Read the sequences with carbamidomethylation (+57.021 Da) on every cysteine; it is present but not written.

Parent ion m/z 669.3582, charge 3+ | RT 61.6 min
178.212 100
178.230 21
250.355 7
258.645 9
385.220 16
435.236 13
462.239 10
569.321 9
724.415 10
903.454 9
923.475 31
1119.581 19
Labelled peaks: 923.475 -> y7; 462.239 -> y7++; 1119.581 -> y9 +PV; 385.220 -> b3 +RLD; 724.415 -> b6 +PNK; 435.236 -> b7-H2O++
Possible sequences: {"RLDPNKYPVPENWLHK": "90%"}
Elemental formula: C93H140N26O24
Theoretical neutral mass: 2005.0534 Da
Error: -0.3 ppm
Share of listed intensity explained: 39%
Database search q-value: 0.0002
From protein: Flap endonuclease 1 (FEN1, P39748)
Residues: 262-277
Stretches of unproven order: R1-D3, P4-K6, P8-V9, P10-K16

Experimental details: The specimen is from Homo sapiens. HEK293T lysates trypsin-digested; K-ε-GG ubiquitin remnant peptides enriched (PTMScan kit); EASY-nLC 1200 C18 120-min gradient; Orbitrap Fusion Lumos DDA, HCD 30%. Sample details: strain: HEK293T; material: cells; genotype: mysterin RZ finger mutant (H4509A) overexpression; extract: K-ε-GG ubiquitin remnant peptide enrichment. Proteins were subjected to digestion with trypsin. Instrument = Orbitrap Fusion Lumos; fragmentation = HCD.